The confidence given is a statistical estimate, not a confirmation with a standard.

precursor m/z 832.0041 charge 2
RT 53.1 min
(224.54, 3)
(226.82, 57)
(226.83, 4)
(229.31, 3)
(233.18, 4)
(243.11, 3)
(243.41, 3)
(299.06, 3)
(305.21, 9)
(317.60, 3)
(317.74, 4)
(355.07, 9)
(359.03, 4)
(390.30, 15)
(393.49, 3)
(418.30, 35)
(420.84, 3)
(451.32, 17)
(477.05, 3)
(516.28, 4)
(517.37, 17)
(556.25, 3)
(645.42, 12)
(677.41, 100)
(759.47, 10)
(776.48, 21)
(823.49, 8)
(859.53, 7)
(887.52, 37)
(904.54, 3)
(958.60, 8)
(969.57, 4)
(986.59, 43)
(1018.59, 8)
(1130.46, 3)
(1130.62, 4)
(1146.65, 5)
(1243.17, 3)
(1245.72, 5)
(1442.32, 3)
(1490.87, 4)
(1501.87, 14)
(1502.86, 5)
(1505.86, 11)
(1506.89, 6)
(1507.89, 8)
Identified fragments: int. QN 243.11, whole tag 305.21, a1+ 390.30, b1+ 418.30, y1+ 451.32, b2+ 517.37, b3+ 645.42, y3+ 677.41, b4+ 759.47, y4+ 776.48, precursor-NH3++ 823.49, a5+ 859.53, b5+ 887.52, y5+ 904.54, a6+ 958.60, b6-NH3+ 969.57, b6+ 986.59, y6+ 1018.59, y7+ 1146.65, y8+ 1245.72
Top hit: [+304.2071]-IVQNQVPEK[+304.2071] 0.99
Modified residues: a TMTpro tag on the N-terminus and a TMTpro tag on K9 | Formula: C62[13C]14H129N15[15N]4O21 | Error: -1.5 ppm | Share of listed intensity explained: 68% | Bonds covered: 7 of 8 | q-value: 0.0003 | Protein match: ATP-dependent Clp protease subunit (clpA, Q6MNG8) | Organism: Bdellovibrio bacteriovorus

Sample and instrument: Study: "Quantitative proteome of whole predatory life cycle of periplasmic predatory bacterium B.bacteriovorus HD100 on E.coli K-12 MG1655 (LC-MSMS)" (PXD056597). Organism(s): Bdellovibrio bacteriovorus HD100. Conditions of this sample: strain: HD100 and K-12 MG1655; material: cell pellet; genotype: wild type; medium: Ca/HEPES buffer. Digestion of the proteins employed trypsin. Mass spectrometer used: Orbitrap Fusion Lumos.